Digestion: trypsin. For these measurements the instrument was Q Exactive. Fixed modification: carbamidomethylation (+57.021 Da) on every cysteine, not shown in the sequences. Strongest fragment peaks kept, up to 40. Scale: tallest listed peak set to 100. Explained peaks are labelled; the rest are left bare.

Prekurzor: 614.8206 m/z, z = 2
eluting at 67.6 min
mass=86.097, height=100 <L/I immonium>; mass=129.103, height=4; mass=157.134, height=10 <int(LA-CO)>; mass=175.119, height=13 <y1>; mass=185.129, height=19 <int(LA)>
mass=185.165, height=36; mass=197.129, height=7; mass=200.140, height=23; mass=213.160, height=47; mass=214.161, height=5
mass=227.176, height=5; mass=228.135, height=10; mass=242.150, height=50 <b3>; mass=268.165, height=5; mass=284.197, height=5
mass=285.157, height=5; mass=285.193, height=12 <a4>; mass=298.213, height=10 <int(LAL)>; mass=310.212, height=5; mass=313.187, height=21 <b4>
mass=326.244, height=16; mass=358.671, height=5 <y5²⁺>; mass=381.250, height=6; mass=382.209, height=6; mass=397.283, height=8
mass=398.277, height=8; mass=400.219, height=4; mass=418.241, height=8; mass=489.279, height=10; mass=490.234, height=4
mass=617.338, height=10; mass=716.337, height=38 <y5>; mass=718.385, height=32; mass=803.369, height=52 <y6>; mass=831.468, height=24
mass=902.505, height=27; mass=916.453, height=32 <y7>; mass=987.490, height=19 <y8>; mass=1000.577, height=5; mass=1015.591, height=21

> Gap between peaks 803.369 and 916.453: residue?
Between the peaks lies a gap of 113.084, matching leucine or isoleucine (L/I), for which the residue mass is 113.084.

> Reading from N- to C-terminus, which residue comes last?
Arginine (R).

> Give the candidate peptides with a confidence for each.
AGLALSPEWER [very strong]
Looks chimeric with: VLLALTQAGVSR, 2+, precursor 614.38. Ions: b2 213.160, b3 326.244, b4 397.283, y4 418.241, y5 489.279, y6 617.338, y7 718.385, y8 831.468, y9 902.505, y10 1015.591